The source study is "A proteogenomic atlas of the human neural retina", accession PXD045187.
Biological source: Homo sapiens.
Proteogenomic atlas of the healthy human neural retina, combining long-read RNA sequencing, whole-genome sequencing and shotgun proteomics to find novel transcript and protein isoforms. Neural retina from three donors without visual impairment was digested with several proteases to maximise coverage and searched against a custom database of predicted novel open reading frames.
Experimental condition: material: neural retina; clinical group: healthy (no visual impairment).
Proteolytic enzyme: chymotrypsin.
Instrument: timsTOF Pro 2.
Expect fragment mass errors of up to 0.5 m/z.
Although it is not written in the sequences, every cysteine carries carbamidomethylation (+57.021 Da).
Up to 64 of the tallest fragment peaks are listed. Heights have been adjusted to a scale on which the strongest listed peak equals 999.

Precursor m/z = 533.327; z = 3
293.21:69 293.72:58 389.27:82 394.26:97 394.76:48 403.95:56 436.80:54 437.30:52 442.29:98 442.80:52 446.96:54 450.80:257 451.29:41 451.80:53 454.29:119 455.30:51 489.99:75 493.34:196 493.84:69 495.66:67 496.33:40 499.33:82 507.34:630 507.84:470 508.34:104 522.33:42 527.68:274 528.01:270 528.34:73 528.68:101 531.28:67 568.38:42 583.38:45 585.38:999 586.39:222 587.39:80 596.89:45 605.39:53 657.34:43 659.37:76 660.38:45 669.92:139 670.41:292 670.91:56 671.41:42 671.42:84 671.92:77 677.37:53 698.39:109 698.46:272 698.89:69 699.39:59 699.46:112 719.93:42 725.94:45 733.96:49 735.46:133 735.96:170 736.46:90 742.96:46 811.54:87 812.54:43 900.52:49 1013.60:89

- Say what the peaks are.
  y3 = 389.27 | y5 = 585.38 | y5^2+ = 293.21 | y6 = 698.46 | y7 = 811.54 | y9^2+ = 528.01 | y13^2+ = 735.46 | b6 = 659.37 | b7^2+ = 394.26 | b8 = 900.52 | b8^2+ = 450.80 | b9 = 1013.60 | b9^2+ = 507.34 | b11^2+ = 605.39 | b12^2+ = 669.92 | b13^2+ = 733.96 | y5 iso1 = 586.39 | y7 iso1 = 812.54

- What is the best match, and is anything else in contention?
  KKMGVDKIIPVEKL 99%

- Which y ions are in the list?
  y3, y5, y6, y7, y9 and y13.